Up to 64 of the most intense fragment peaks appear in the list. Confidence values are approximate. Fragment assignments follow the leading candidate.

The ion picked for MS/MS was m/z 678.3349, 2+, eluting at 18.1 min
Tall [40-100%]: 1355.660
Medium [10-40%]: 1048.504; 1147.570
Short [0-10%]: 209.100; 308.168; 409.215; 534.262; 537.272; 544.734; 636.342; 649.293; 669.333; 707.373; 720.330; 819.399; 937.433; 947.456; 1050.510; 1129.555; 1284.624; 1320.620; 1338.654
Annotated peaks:
534.262  y_4
649.293  y_5
720.330  y_6
819.399  y_7
947.456  y_8
1048.504  y_9
1147.570  y_10
1284.624  y_11
209.100  b_2
308.168  b_3
409.215  b_4
537.272  b_5
636.342  b_6
707.373  b_7
937.433  b_9
1050.510  b_10
1129.555  y_10-H2O
669.333  p-H2O^2+
1355.660  p
Putative peptide: AHVTQVADDIMR
Certainty: 99%
Runners-up: nothing close
Modified residues: none
Chemical formula: C56H94N18O19S
Theoretical neutral mass: 1354.6663 Da
From protein: FAD-binding FR-type domain-containing protein (PDIGIT_LOCUS5382, A0A9W4XKY4)
Location: 441-452
Organism: Periconia digitata
Measured neutral mass: 1354.655 Da
Stretches of unproven order: M11-R12

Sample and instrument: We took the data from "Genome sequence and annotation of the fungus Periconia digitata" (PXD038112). The sample analysed here came from Periconia digitata. The sample: strain: Y3 (CNCM I-4278); material: mycelium. Enzymatic digestion was performed using trypsin. The mass spectrometer used for acquisition was timsTOF Pro.